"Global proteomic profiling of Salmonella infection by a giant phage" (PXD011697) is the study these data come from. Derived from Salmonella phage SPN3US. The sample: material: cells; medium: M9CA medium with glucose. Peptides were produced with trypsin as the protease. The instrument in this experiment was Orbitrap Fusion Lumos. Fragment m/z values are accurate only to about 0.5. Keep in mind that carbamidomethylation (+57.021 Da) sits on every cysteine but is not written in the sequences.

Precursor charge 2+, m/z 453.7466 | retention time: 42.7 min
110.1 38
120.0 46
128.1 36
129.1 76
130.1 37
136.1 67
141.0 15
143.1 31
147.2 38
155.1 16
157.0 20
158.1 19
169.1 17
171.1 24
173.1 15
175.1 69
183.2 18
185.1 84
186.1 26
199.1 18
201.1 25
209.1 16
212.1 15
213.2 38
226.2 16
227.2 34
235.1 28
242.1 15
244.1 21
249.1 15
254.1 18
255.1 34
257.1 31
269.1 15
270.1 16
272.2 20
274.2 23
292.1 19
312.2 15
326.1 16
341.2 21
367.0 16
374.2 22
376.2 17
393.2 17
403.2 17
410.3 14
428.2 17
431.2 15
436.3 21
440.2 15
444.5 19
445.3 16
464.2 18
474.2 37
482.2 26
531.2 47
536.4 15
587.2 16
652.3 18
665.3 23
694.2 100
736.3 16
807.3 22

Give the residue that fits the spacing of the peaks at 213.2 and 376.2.
Subtraction gives 163.0, which matches the residue mass of tyrosine (Y) (163.1).

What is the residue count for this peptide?
The peptide has 8 residues.

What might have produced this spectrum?
VLYGAMPR
Probability correct: 0.99

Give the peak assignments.
136.1: imm. Y; 157.0: y1-H2O; 175.1: y1; 185.1: a2; 213.2: b2; 254.1: y2-H2O; 272.2: y2; 376.2: b3; 403.2: y3; 474.2: y4; 531.2: y5; 694.2: y6; 807.3: y7

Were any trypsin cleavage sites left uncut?
None present.

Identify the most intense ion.
m/z 694.2 is assigned as y6, that is, the last 6 residues (YGAMPR), charge 1+.